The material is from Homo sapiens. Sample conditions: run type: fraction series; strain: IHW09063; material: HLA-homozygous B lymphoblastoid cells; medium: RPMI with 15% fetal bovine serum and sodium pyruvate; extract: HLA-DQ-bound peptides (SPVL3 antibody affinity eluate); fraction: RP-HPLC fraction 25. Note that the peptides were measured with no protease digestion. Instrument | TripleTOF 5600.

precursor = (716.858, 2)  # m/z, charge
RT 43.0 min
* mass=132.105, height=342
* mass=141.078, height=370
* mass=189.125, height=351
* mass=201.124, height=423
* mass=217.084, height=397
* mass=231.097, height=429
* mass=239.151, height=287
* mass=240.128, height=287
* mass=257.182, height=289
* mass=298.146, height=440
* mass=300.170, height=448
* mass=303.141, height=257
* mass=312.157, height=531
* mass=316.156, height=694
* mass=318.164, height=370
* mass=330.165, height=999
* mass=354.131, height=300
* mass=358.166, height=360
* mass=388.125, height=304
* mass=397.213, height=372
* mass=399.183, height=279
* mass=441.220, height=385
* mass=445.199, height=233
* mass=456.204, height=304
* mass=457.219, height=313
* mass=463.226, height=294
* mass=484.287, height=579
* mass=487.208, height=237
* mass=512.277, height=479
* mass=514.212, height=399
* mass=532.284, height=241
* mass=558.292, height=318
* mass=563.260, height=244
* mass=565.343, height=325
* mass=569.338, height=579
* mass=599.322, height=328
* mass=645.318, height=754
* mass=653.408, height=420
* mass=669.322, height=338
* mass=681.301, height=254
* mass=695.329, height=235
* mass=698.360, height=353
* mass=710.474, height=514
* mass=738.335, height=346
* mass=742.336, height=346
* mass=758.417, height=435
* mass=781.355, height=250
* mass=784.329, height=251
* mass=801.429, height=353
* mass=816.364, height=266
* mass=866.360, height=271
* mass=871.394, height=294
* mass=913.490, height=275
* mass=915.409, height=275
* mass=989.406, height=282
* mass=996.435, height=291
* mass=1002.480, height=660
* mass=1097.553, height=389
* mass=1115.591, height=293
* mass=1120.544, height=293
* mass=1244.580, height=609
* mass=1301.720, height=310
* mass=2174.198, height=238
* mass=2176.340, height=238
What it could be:
1. LSDLTDLEDIEGL	99%
PTMs: none
Monoisotopic mass: 1431.6981 Da
Matched intensity: 32%
Bonds covered: 8 of 12
Source protein: E3 ubiquitin-protein ligase rififylin (RFFL, Q8WZ73)
Location: 241-253
Observed mass: 1431.701 Da
Fragment annotation:
ion	m/z
y1+	132.105
y2+	189.125
b2+	201.124
b3-H2O+	298.146
y3-H2O+	300.170
b3+	316.156
y3+	318.164
int. DLE	358.166
int. DLTD	445.199
int. EDIE	487.208
b5-H2O+	512.277
b6+	645.318
b7+	758.417
b9+	1002.480
b10-H2O+	1097.553
b10+	1115.591
b11+	1244.580